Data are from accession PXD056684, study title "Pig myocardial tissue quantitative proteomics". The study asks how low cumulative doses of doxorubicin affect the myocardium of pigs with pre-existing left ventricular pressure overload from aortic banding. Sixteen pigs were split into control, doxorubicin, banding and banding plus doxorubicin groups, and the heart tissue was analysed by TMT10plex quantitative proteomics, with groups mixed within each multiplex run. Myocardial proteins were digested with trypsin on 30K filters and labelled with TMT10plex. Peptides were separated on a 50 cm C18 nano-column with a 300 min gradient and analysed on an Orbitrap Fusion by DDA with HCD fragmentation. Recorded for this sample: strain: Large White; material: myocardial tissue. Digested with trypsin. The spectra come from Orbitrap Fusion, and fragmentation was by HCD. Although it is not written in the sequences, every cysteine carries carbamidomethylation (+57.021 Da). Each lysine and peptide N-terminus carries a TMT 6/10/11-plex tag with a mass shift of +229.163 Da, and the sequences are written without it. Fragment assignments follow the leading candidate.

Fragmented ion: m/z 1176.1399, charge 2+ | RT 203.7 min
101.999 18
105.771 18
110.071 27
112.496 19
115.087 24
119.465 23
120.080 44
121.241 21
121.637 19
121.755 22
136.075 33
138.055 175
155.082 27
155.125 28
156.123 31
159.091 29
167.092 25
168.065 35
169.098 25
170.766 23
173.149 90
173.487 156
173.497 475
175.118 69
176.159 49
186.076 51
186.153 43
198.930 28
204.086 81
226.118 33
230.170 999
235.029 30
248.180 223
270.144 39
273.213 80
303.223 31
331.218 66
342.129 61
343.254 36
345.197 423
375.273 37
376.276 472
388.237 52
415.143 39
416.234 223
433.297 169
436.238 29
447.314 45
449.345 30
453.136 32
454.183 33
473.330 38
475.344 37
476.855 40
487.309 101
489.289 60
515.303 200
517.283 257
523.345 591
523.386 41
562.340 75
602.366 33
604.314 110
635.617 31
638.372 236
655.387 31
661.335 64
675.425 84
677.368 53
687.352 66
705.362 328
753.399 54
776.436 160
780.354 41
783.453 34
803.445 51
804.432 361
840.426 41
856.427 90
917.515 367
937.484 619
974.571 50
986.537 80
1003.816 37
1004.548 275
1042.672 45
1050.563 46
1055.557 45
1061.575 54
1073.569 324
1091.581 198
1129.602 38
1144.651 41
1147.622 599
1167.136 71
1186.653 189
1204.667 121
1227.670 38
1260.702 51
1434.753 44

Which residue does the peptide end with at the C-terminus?
Lysine (K)

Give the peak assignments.
120.080 imm F, 230.170 tag ion, 303.223 a1, 331.218 b1, 376.276 y1, 388.237 b2, 415.143 int. PSDD, 489.289 a3, 517.283 b3, 523.345 y2, 604.314 b4, 638.372 y3, 677.368 a5, 687.352 b5-H2O, 705.362 b5, 753.399 y4, 776.436 a6, 804.432 b6, 840.426 y5, 917.515 b7, 937.484 y6, 986.537 b8-H2O, 1004.548 b8, 1050.563 y7, 1073.569 b9-H2O, 1091.581 b9, 1129.602 y8-H2O, 1147.622 y8, 1167.136 parent-H2O++, 1186.653 b10-H2O, 1204.667 b10, 1260.702 y9

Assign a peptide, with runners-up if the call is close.
TGESTVLSSIPLPSDDFK (0.99)

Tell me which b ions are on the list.
b1, b2, b3, b4, b5, b6, b7, b8, b9 and b10.

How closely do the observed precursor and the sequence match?
A theoretical m/z of 1176.1410 puts the error at -0.9 ppm.

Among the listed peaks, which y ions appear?
y1, y2, y3, y4, y5, y6, y7, y8 and y9.